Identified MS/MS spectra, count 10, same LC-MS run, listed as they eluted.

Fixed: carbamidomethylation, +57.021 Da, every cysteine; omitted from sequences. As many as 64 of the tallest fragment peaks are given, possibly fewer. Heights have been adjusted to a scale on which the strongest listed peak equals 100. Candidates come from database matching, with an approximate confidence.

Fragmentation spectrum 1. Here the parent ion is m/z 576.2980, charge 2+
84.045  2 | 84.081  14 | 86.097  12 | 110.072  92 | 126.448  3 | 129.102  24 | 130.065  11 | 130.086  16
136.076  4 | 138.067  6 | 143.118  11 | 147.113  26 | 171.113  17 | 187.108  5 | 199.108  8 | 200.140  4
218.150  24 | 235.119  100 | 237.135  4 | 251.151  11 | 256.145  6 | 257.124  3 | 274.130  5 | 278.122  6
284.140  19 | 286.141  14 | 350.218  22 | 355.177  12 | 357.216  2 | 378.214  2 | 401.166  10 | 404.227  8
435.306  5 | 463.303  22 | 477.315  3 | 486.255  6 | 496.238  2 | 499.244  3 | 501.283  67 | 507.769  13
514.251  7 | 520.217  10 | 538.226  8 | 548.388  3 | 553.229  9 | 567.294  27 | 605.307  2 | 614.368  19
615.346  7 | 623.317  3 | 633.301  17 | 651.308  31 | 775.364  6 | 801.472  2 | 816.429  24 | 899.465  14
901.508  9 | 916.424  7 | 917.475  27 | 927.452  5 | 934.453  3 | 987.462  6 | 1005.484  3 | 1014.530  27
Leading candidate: HPTSDIPWAK
Confidence: confident, 99%
Mods: none
Intensity explained: 80%
Cleavages seen: 8 of 9
Protein match: Nudix hydrolase domain-containing protein (SMACR_04911, A0A8S8ZLJ3)
Peak assignments:
ion	m/z
K-NH3 immonium	84.08
L/I immonium	86.10
H immonium	110.07
y1-H2O+	129.10
y1-NH3+	130.09
y1+	147.11
PT-CO internal	171.11
PT internal	199.11
y2-H2O+	200.14
y2+	218.15
b2+	235.12
PW-CO internal	256.15
PW internal	284.14
PTS internal	286.14
PWA internal	355.18
PTSD internal	401.17
y3+	404.23
y4+	501.28
y9++	507.77
PTSDI internal	514.25
b5-H2O+	520.22
b5+	538.23
precursor-H2O++	567.29
y5+	614.37
a6+	623.32
b6-H2O+	633.30
b6+	651.31
y7+	816.43
y8-H2O+	899.47
b8-H2O+	916.42
y8+	917.48
b8+	934.45
b9-H2O+	987.46
b9+	1005.48
y9+	1014.53

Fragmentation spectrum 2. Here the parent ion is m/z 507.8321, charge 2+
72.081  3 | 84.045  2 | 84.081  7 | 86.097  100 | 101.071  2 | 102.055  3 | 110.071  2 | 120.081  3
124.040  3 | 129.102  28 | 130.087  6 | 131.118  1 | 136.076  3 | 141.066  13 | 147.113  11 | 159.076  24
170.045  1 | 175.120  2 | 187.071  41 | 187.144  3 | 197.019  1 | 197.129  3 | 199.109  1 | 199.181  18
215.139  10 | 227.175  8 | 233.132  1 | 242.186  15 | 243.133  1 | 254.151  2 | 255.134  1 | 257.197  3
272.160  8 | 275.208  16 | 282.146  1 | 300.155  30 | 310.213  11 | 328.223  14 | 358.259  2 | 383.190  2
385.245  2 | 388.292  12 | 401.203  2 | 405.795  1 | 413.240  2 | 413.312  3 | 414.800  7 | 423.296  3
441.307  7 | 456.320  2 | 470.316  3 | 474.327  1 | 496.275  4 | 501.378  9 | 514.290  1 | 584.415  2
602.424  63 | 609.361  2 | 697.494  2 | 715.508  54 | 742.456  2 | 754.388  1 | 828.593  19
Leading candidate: GEIITILKK
Confidence: confident, 99%
Mods: none
Intensity explained: 91%
Cleavages seen: 7 of 8
Protein match: SH3 domain-containing protein (SMACR_06315, A0A8S9A014)
Peak assignments:
ion	m/z
E-H2O immonium	84.05
K-NH3 immonium	84.08
L/I immonium	86.10
E immonium	102.06
y1-H2O+	129.10
y1-NH3+	130.09
y1+	147.11
a2+	159.08
b2+	187.07
IT-CO internal	187.14
IT-H2O internal	197.13
II-CO internal	199.18
IT internal	215.14
II internal	227.18
LK internal	242.19
EI internal	243.13
y2-H2O+	257.20
a3+	272.16
y2+	275.21
b3-H2O+	282.15
b3+	300.16
IIT-H2O internal	310.21
IIT internal	328.22
y6++	358.26
a4+	385.25
y3+	388.29
y7-H2O++	405.80
b4+	413.24
y7++	414.80
IITI internal	441.31
TILK internal	456.32
y8-H2O++	470.32
b5-H2O+	496.28
y4+	501.38
b5+	514.29
y5-H2O+	584.42
y5+	602.42
b6-H2O+	609.36
y6-H2O+	697.49
y6+	715.51
y7+	828.59

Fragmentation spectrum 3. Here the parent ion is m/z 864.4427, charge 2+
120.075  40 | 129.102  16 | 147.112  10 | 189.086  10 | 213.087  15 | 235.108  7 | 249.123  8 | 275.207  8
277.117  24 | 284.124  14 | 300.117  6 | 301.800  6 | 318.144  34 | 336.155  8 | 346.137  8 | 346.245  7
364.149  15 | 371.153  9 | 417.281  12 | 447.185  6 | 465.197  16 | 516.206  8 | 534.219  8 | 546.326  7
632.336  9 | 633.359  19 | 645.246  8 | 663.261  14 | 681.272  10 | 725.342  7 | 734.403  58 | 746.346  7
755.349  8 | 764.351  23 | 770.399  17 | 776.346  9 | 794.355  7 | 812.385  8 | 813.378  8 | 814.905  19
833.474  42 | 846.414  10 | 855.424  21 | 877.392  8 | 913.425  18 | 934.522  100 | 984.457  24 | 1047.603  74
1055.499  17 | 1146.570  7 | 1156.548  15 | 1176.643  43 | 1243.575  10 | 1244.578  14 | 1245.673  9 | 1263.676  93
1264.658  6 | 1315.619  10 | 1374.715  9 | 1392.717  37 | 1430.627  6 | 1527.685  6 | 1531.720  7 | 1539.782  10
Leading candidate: TSFESELTVTSEAAKK
Confidence: confident, 99%
Mods: none
Intensity explained: 70%
Cleavages seen: 14 of 15
Protein match: Uncharacterized protein (SMACR_03465, A0A8S8ZXP4)
Peak assignments:
ion	m/z
y1-H2O+	129.10
y1+	147.11
b2+	189.09
SF internal	235.11
FE-CO internal	249.12
y2+	275.21
FE internal	277.12
b3-H2O+	318.14
b3+	336.16
SFE-H2O internal	346.14
y3+	346.25
SFE internal	364.15
y4+	417.28
b4-H2O+	447.19
b4+	465.20
b5-H2O+	534.22
y5+	546.33
y12++	632.34
y6+	633.36
b6-H2O+	663.26
b6+	681.27
y7+	734.40
y14++	770.40
b7-H2O+	776.35
b7+	794.36
y8+	833.47
precursor-H2O++	855.42
b8-H2O+	877.39
y9+	934.52
y10+	1047.60
y11+	1176.64
y12-H2O+	1245.67
y12+	1263.68
y13-H2O+	1374.72
y13+	1392.72
y14+	1539.78
Probably mixed in: LSPDASTAATSSADFSAK (2+), giving y7+ 725.34, y9+ 913.43, y10+ 984.46, y11+ 1055.50, y12+ 1156.55, y13+ 1243.58

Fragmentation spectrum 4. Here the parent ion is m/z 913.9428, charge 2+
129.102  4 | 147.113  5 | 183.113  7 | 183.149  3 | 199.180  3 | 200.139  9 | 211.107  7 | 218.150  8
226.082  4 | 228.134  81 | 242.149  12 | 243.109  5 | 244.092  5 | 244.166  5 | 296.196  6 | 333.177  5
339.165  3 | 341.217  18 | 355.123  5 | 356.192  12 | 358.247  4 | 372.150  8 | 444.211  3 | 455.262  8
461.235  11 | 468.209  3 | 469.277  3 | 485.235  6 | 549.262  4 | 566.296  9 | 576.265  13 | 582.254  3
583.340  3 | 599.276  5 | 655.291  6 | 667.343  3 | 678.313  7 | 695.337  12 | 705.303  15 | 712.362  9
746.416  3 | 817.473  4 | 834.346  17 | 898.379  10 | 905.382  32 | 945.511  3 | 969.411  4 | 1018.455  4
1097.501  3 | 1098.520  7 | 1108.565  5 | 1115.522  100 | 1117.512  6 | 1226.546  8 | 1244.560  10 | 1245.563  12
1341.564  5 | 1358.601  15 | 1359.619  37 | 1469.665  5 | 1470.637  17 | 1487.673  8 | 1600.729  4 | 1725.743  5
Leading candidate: LNIQNEPIAEEDQDAK
Confidence: confident, 99%
Mods: none
Intensity explained: 71%
Cleavages seen: 13 of 15
Protein match: MHD domain-containing protein (SMACR_08954, A0A8S8ZF11)
Peak assignments:
ion	m/z
y1-H2O+	129.10
y1+	147.11
a2+	200.14
b2-NH3+	211.11
y2+	218.15
NE-H2O internal	226.08
b2+	228.13
IQ internal	242.15
QN internal	243.11
NE internal	244.09
y3+	333.18
b3+	341.22
NIQ internal	356.19
QNE internal	372.15
y4-NH3+	444.21
y4+	461.24
b4+	469.28
IQNE internal	485.24
y10-H2O++	549.26
b5-NH3+	566.30
y5+	576.27
PIAEED internal	655.29
b6-NH3+	695.34
y6+	705.30
b6+	712.36
y7+	834.35
y8+	905.38
y10-H2O+	1097.50
y10+	1115.52
y11-H2O+	1226.55
y11+	1244.56
y11+ 13C	1245.56
y12+	1358.60

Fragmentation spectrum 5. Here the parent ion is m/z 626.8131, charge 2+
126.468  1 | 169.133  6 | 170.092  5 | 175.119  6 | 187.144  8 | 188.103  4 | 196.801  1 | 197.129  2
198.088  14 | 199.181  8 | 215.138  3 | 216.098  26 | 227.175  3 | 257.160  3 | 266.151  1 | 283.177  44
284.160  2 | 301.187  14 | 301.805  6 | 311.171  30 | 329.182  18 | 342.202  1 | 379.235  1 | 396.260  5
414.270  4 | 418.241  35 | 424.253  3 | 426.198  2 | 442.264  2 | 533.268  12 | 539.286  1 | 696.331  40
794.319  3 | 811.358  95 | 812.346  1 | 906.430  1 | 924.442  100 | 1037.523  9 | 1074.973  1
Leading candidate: GGTIIDYDGSVR
Confidence: confident, 99%
Mods: none
Intensity explained: 85%
Cleavages seen: 7 of 11
Protein match: UTP--glucose-1-phosphate uridylyltransferase (SMACR_04810, A0A8S8ZWD4)
Peak assignments:
ion	m/z
y1+	175.12
TI-CO internal	187.14
a3+	188.10
TI-H2O internal	197.13
b3-H2O+	198.09
II-CO internal	199.18
TI internal	215.14
b3+	216.10
II internal	227.18
y2-NH3+	257.16
a4+	301.19
b4-H2O+	311.17
b4+	329.18
IID internal	342.20
a5+	414.27
y4+	418.24
b5-H2O+	424.25
b5+	442.26
y5+	533.27
b6-H2O+	539.29
y6+	696.33
y7+	811.36
y8-H2O+	906.43
y8+	924.44
y9+	1037.52

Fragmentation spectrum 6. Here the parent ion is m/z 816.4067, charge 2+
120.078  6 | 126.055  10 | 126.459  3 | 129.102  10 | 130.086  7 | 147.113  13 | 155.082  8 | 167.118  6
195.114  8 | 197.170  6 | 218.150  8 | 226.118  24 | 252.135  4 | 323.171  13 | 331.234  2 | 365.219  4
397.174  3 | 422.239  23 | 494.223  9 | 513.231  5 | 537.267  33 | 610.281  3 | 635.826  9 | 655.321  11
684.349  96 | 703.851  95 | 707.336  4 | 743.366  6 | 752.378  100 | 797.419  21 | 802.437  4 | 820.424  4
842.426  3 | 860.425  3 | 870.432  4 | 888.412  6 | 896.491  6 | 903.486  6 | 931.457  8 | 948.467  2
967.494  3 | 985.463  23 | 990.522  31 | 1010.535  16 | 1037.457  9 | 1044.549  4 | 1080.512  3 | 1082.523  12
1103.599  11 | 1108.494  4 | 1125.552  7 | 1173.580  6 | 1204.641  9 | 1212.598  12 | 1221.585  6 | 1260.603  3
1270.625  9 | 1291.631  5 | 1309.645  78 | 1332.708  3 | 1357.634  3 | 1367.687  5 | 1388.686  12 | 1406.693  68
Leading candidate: YTPPELANGGWDAIK
Confidence: confident, 99%
Mods: none
Intensity explained: 19%
Cleavages seen: 8 of 14
Protein match: Protein kinase domain-containing protein (SMACR_07848, A0A8S8ZTK9)
Peak assignments:
ion	m/z
y1-H2O+	129.10
y1-NH3+	130.09
y1+	147.11
y3+	331.23
y12++	635.83
y13++	684.35
y8-H2O+	842.43
y8+	860.43
y9+	931.46
y10+	1044.55
y11+	1173.58
y12+	1270.63
y13+	1367.69
Probably mixed in: AGPPPSDNVLFNGFAK (2+), giving y2+ 218.15, b3+ 226.12, b4+ 323.17, y3+ 365.22, y4+ 422.24

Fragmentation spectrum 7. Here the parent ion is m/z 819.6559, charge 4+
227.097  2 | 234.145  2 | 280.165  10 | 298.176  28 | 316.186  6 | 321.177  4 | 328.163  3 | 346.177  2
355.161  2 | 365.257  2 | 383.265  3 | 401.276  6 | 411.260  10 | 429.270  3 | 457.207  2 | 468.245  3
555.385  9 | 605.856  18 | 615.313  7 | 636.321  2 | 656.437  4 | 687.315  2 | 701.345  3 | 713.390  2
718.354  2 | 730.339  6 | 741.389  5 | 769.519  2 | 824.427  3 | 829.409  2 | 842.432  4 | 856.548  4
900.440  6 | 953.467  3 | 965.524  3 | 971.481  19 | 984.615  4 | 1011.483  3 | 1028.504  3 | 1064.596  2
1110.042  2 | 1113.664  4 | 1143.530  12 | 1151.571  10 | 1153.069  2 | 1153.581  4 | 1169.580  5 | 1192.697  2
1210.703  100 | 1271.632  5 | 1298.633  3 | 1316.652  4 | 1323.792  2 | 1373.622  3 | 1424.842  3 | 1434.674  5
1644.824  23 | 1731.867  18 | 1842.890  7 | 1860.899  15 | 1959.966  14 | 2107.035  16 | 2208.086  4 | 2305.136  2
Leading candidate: AAQGEKGVTEPTFVESPLYKDQGIDFFSSK
Confidence: confident, 99%
Mods: none
Intensity explained: 55%
Cleavages seen: 20 of 29
Protein match: Malate dehydrogenase (SMACR_08400, A0A8S8ZBS2)
Peak assignments:
ion	m/z
y2+	234.15
SPL-H2O internal	280.17
SPL internal	298.18
y3+	321.18
b4+	328.16
PTF internal	346.18
b5+	457.21
y4+	468.25
y5+	615.31
y11++	636.32
a8+	713.39
y6+	730.34
b8+	741.39
b9-H2O+	824.43
b9+	842.43
y8+	900.44
b10-H2O+	953.47
b10+	971.48
y9-NH3+	1011.48
y9+	1028.50
y10+	1143.53
b12-H2O+	1151.57
y20++	1153.07
b12+	1169.58
y11+	1271.63
b13-H2O+	1298.63
b13+	1316.65
y14+	1644.82
y15+	1731.87
y16-H2O+	1842.89
y16+	1860.90
y17+	1959.97
y18+	2107.04
y19+	2208.09
y20+	2305.14
Probably mixed in: ITTIPEQSLTPLVVK (2+), giving b3+ 316.19, b4+ 429.27, y5+ 555.39, y6+ 656.44, y7+ 769.52, y8+ 856.55, y11+ 1210.70, y12+ 1323.79, y13+ 1424.84

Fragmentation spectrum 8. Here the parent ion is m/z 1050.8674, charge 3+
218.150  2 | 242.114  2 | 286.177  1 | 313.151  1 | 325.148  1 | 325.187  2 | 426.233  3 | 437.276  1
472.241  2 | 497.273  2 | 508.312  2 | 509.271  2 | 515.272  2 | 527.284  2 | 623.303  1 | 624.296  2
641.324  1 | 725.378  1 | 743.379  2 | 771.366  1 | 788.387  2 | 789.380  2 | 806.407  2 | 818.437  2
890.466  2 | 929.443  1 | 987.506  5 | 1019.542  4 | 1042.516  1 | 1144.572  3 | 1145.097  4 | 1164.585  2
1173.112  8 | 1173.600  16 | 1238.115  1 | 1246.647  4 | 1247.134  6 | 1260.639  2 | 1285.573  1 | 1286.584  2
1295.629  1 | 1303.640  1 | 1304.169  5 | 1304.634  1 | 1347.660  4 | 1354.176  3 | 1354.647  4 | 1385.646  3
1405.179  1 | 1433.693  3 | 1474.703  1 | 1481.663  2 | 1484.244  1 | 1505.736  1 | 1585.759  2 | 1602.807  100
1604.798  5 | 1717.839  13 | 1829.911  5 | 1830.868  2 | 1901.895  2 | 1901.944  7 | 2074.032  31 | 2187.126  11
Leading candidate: ALTGTTNFGTITAALDPSASSQNLSREEVAK
Confidence: confident, 99%
Mods: none
Intensity explained: 73%
Cleavages seen: 17 of 30
Protein match: Probable acetate kinase (SMACR_04303, A0A8S8ZY34)
Peak assignments:
ion	m/z
y2+	218.15
b3+	286.18
b4-H2O+	325.19
b5-H2O+	426.23
b6-H2O+	527.28
b7-H2O+	641.32
b8-H2O+	788.39
b8-NH3+	789.38
b8+	806.41
y7+	818.44
y22++	1144.57
y23-NH3++	1164.59
y23++	1173.11
y10+	1173.60
y24-NH3++	1238.12
y24++	1246.65
y11+	1260.64
y25++	1303.64
y12+	1347.66
y26++	1354.18
y14+	1505.74
y15-NH3+	1585.76
y15+	1602.81
y16+	1717.84
y18+	1901.94
y20+	2074.03
y21+	2187.13

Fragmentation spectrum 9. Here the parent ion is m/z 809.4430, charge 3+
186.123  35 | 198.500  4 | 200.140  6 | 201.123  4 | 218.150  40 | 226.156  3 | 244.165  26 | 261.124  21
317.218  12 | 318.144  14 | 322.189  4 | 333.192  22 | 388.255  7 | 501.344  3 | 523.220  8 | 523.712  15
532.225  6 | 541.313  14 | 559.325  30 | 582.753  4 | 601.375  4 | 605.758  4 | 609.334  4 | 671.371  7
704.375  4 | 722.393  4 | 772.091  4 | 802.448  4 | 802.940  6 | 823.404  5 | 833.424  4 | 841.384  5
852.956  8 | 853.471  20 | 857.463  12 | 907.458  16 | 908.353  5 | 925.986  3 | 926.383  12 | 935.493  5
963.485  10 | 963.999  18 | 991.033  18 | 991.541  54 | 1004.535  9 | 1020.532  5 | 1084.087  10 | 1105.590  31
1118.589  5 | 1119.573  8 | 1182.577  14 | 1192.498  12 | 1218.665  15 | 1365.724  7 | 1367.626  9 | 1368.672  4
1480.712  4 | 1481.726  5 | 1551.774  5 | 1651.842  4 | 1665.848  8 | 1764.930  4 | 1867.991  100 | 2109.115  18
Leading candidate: (+42.01)-AFGKLYTYEANPRSTAILAVAK
Confidence: probable, 90%
Mods: acetylation on the N-terminus
Intensity explained: 40%
Cleavages seen: 10 of 21
Protein match: Uncharacterized protein (SMACR_02671, A0A8S9A356)
Peak assignments:
ion	m/z
y2-H2O+	200.14
y2-NH3+	201.12
y2+	218.15
b2+	261.12
y3+	317.22
b3+	318.14
FGK internal	333.19
y4+	388.26
y5+	501.34
b5-H2O+	541.31
b5+	559.33
b6-H2O+	704.38
b6+	722.39
y15++	802.45
y17-NH3++	925.99
b17++	963.49
y18++	991.03
y17+	1867.99
Probably mixed in: QDEHSSLEHFITFSVINAEPK (3+), giving y2+ 244.17, y6+ 671.37, b8+ 926.38, y9+ 1004.54, y10+ 1105.59, y11+ 1218.67

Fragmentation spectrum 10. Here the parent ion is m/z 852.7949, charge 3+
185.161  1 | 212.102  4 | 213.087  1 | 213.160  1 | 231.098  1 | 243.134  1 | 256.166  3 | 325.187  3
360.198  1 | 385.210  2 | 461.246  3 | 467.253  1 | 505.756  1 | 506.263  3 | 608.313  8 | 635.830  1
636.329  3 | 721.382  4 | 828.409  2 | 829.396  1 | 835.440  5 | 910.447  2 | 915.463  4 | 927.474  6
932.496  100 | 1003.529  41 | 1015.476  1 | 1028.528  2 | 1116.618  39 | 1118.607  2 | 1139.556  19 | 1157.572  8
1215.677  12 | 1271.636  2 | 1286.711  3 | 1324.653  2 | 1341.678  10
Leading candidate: AAIENSLEVTELAVIAPNIFTNAR
Confidence: confident, 99%
Mods: none
Intensity explained: 93%
Cleavages seen: 15 of 23
Protein match: Uncharacterized protein (SMACR_01260, A0A8S8ZZM8)
Peak assignments:
ion	m/z
PN internal	212.10
TE-H2O internal	213.09
VI internal	213.16
TE internal	231.10
IE internal	243.13
b3+	256.17
PNI internal	325.19
y3+	360.20
b4+	385.21
y4+	461.25
y5+	608.31
b8+	828.41
y7+	835.44
b9-NH3+	910.45
y8-NH3+	915.46
b9+	927.47
y8+	932.50
y9+	1003.53
b10+	1028.53
y10+	1116.62
b11-H2O+	1139.56
b11+	1157.57
y11+	1215.68
y12+	1286.71
b13-NH3+	1324.65
b13+	1341.68

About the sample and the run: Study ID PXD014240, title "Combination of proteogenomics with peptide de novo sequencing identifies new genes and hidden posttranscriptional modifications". This one is from Sordaria macrospora. Experimental condition: strain: R19027 (wild type); genotype: wild type; genome: PRJNA391581; material: mycelium; time: 7 days; medium: BMM liquid medium; method: trypsin digestion, pH 8. The enzyme used for digestion was trypsin.